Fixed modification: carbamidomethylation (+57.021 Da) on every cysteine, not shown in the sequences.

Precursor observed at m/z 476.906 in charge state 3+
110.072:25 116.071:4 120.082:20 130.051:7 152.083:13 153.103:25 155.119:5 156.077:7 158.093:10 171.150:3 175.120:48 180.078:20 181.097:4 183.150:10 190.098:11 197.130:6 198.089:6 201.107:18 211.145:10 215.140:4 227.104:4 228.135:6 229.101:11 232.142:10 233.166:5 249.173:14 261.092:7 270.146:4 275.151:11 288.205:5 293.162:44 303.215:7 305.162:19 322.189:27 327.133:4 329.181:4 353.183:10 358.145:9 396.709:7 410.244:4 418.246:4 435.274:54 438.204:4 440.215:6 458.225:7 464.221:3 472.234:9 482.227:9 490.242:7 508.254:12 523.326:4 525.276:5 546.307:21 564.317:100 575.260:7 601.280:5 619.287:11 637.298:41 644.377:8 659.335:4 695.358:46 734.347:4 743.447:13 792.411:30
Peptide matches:
#1 (ac)-HLNTEPMEIFR (99%)
Modified residues: acetylation on the N-terminus; Elemental formula: C63H97N17O19S; Theoretical neutral mass: 1427.6867 Da; Matched intensity: 72%; Protein's organism: Homo sapiens; Precursor neutral mass: 1427.696 Da
Assigned peaks: 564.317 is y4, 435.274 is y3, 175.120 is y1, 695.358 is y5, 293.162 is b2, 637.298 is b5, 792.411 is y6, 322.189 is y2, 110.072 is Imm-H, 546.307 is y4-H2O, 120.082 is Imm-F, 180.078 is b1, 305.162 is y2-NH3, 201.107 is internal PM-CO, 152.083 is a1, 508.254 is b4, 619.287 is b5-H2O, 229.101 is internal PM, 275.151 is b2-H2O, 158.093 is y1-NH3, 358.145 is internal EPM, 396.709 is y6++, 261.092 is internal ME, 490.242 is b4-H2O, 458.225 is internal LNTE, 228.135 is internal LN, 734.347 is b6, 418.246 is y3-NH3, 227.104 is internal EP, 329.181 is internal LNT

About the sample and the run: The sample analysed here came from Homo sapiens. Proteins were subjected to digestion with trypsin. The fragments were produced by HCD.